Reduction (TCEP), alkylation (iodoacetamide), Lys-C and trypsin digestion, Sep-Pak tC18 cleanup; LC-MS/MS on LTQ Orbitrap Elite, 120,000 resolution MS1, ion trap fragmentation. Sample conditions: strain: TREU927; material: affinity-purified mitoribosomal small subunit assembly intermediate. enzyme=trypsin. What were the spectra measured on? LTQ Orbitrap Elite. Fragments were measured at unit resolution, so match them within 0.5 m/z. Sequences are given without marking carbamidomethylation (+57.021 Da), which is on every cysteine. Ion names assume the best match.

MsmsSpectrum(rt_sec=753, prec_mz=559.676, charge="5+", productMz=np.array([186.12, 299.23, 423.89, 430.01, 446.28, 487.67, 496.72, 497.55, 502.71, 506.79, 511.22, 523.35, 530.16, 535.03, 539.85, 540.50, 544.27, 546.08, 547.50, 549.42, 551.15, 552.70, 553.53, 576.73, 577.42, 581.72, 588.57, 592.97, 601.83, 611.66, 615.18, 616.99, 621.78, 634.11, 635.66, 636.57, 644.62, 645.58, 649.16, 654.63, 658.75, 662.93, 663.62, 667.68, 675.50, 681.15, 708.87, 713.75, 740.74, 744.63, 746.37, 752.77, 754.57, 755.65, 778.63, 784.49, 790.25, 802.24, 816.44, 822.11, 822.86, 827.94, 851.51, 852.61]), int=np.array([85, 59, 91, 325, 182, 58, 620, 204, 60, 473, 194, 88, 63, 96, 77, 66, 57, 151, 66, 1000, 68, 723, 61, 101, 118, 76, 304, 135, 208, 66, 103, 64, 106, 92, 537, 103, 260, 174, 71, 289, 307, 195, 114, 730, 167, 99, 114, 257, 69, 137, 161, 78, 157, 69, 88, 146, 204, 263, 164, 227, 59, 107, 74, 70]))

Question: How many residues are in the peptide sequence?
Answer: The peptide has 25 residues.

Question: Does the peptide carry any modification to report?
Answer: Nope.

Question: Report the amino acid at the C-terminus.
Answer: Arginine, R.

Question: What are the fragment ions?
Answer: 186.12 is b2+; 299.23 is y3-H2O+; 446.28 is y4+; 496.72 is y13+++ or b9++; 523.35 is b5-NH3+; 540.50 is b5+; 547.50 is b10++; 635.66 is y17+++; 644.62 is y11++; 654.63 is b12++ or y6+; 681.15 is b13-H2O++ or y18+++; 708.87 is y12++; 744.63 is y13++; 754.57 is b7+ or b14++; 802.24 is y14++; 851.51 is y15++

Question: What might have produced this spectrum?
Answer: KGQIIVDHTTVDAETSRECAHEAAR (confidence 0.99)